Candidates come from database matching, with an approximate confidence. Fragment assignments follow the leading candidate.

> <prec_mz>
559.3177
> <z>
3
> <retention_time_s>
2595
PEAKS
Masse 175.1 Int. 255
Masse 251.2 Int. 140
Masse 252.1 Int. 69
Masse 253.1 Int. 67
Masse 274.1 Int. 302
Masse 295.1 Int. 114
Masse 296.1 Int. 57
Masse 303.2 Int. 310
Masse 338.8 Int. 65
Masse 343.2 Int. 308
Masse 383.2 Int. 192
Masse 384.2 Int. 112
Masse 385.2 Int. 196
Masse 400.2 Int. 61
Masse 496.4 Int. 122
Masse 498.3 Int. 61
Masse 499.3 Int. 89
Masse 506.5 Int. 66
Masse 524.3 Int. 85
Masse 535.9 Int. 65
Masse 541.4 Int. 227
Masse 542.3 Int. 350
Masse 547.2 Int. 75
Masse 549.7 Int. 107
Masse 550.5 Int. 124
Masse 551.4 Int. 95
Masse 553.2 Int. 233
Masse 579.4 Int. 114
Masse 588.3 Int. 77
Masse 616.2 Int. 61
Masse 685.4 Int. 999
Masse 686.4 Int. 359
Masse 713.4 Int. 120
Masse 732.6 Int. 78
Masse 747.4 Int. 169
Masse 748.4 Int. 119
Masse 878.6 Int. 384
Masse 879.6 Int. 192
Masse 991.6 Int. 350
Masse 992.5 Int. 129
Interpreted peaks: 175.1 -> y1, 303.2 -> y2, 588.3 -> y5, 685.4 -> y6, 343.2 -> y6^2, 549.7 -> y10^2, 713.4 -> y13^2, 251.2 -> b2, 579.4 -> b5, 338.8 -> b6^2, 747.4 -> b7, 878.6 -> b8, 991.6 -> b9, 496.4 -> b9^2, 535.9 -> b10-H2O^2, 686.4 -> y6 13C, 879.6 -> b8 13C, 992.5 -> b9 13C
Likeliest peptide: HLQSIPAMIPGLDKR (0.99)
PTMs: none
Chemical formula: C74H126N22O20S
Calculated monoisotopic mass: 1674.9239 Da
Share of listed intensity explained: 60%
Cleavages seen: 9 of 14
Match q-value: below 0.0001
Protein: non-specific serine/threonine protein kinase (H641_09773, U1F6F5)
Position in protein: 229-243
Taxon: Cutibacterium granulosum
Precursor neutral mass: 1674.931 Da

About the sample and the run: The sample comes from Cutibacterium granulosum DSM 20700. The protein sample was treated with trypsin for digestion. Note that the data were acquired on Orbitrap Fusion Lumos with CID fragmentation. Expect fragment mass errors of up to 0.5 m/z.